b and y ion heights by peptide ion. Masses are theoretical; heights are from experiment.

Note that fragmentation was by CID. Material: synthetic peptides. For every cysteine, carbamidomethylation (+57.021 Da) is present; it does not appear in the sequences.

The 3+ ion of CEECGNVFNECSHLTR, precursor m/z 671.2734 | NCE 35
BEGIN PEAKS
276.167;0.040 = y2
290.081;0.130 = b2
387.190;0.030 = y6^2
389.251;0.050 = y3
419.123;0.110 = b3
451.711;0.020 = y7^2
508.733;0.090 = y8^2
526.310;0.050 = y4
579.154;0.070 = b4
582.267;0.320 = y9^2
613.342;0.070 = y5
631.801;0.130 = y10^2
636.175;0.050 = b5
688.822;0.050 = y11^2
717.333;0.430 = y12^2
750.218;0.040 = b6
773.372;0.100 = y6
797.348;0.530 = y13^2
812.285;0.020 = b13^2
849.287;0.050 = b7
861.870;1.000 = y14^2
868.827;0.020 = b14^2
902.415;0.060 = y7
919.351;0.030 = b15^2
926.391;0.060 = y15^2
996.355;0.010 = b8
1016.458;0.100 = y8
1163.526;0.070 = y9
END PEAKS

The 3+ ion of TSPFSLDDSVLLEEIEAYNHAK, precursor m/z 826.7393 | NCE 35
BEGIN PEAKS
764.904;1.000 = y13^2
923.447;0.020 = y16^2
979.989;0.030 = y17^2
1023.505;0.070 = y18^2
1097.039;0.020 = y19^2
1145.566;0.090 = y20^2
END PEAKS

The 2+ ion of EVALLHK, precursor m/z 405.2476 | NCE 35
BEGIN PEAKS
147.113;0.386 = y1
229.118;0.200 = b2
255.674;0.029 = y4^2
284.172;0.714 = y2
291.192;0.357 = y5^2
300.155;0.314 = b3
332.195;0.100 = b6^2
340.726;0.743 = y6^2
413.239;0.057 = b4
510.340;0.286 = y4
526.324;0.114 = b5
581.377;1.000 = y5
663.382;0.586 = b6
680.445;0.200 = y6
END PEAKS

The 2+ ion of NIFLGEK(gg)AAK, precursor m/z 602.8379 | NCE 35
BEGIN PEAKS
218.150;0.040 = y2
228.134;0.210 = b2
289.187;0.050 = y3
359.198;0.010 = y6^2
375.203;0.580 = b3
415.740;0.030 = y7^2
458.748;0.010 = b7^2
488.287;0.190 = b4
489.274;0.540 = y8^2
529.785;0.020 = b9^2
531.325;0.100 = y4
545.308;0.220 = b5
660.367;0.080 = y5
674.351;0.040 = b6
717.389;0.860 = y6
830.473;0.550 = y7
916.489;0.050 = b7
977.541;1.000 = y8
987.526;0.070 = b8
1058.563;0.150 = b9
END PEAKS

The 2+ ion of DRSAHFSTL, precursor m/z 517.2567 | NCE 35
BEGIN PEAKS
215.606;0.139 = b4^2
233.150;0.222 = y2
272.135;0.056 = b2
284.135;0.250 = b5^2
302.658;0.111 = y5^2
320.182;0.111 = y3
357.670;0.528 = b6^2
359.167;0.028 = b3
401.186;1.000 = b7^2
430.204;0.194 = b4
451.709;0.875 = b8^2
459.743;0.653 = y8^2
467.250;0.139 = y4
567.263;0.889 = b5
604.309;0.083 = y5
714.332;0.583 = b6
762.378;0.056 = y7
801.364;0.250 = b7
902.411;0.028 = b8
END PEAKS

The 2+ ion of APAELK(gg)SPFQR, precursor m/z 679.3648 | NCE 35
BEGIN PEAKS
240.134;0.030 = b3
303.178;0.030 = y2
369.177;0.090 = b4
438.738;0.030 = y6^2
450.246;0.030 = y3
454.745;0.070 = b8^2
482.261;0.110 = b5
495.280;0.070 = y7^2
528.280;0.020 = b9^2
547.299;0.470 = y4
559.801;0.200 = y8^2
592.309;0.010 = b10^2
595.320;0.120 = y9^2
634.331;1.000 = y5
643.846;0.410 = y10^2
724.399;0.410 = b6
811.431;0.190 = b7
876.469;0.540 = y6
908.484;0.010 = b8
989.553;0.250 = y7
1055.552;0.030 = b9
1118.595;0.120 = y8
1183.611;0.070 = b10
1189.632;0.090 = y9
END PEAKS

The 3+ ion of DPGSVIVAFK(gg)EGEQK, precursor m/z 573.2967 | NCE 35
BEGIN PEAKS
213.087;0.080 = b2
270.108;0.040 = b3
275.171;0.050 = y2
357.140;0.090 = b4
404.214;0.030 = y3
416.712;0.110 = y6^2
456.209;0.100 = b5
461.235;0.150 = y4
490.246;0.250 = y7^2
525.764;0.140 = y8^2
564.806;0.160 = b10^2
590.278;0.210 = y5
629.327;0.020 = b11^2
631.841;0.490 = y10^2
657.838;0.030 = b12^2
668.361;0.130 = b7
681.375;0.410 = y11^2
722.359;0.040 = b13^2
724.891;0.280 = y12^2
739.398;0.180 = b8
753.402;1.000 = y13^2
786.389;0.080 = b14^2
801.928;0.030 = y14^2
832.416;0.090 = y6
886.467;0.080 = b9
979.484;0.040 = y7
1050.521;0.040 = y8
END PEAKS

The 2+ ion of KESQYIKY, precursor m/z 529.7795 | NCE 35
BEGIN PEAKS
182.081;0.090 = y1
258.145;0.040 = b2
310.176;0.310 = y2
423.260;0.060 = y3
439.243;0.060 = b7^2
473.235;0.030 = b4
586.324;0.050 = y4
636.299;0.100 = b5
714.382;0.050 = y5
749.383;1.000 = b6
801.414;0.190 = y6
877.478;0.250 = b7
930.457;0.250 = y7
END PEAKS

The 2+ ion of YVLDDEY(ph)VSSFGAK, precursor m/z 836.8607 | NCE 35
BEGIN PEAKS
263.139;0.100 = b2
275.171;0.040 = y3
348.190;0.010 = y7^2
376.223;0.060 = b3
422.240;0.070 = y4
469.705;0.010 = y8^2
491.250;0.090 = b4
509.272;0.130 = y5
534.226;0.030 = y9^2
591.739;0.050 = y10^2
596.304;0.270 = y6
606.277;0.100 = b5
649.253;0.040 = y11^2
695.372;0.240 = y7
705.795;1.000 = y12^2
735.320;0.050 = b6
755.329;0.120 = y13^2
938.402;0.250 = y8
978.349;0.140 = b7
1067.444;0.180 = y9
1077.418;0.130 = b8
1164.450;0.060 = b9
1182.471;0.340 = y10
1251.482;0.020 = b10
1297.498;0.450 = y11
1398.550;0.030 = b11
1410.583;0.290 = y12
1509.651;0.010 = y13
1526.609;0.040 = b13
END PEAKS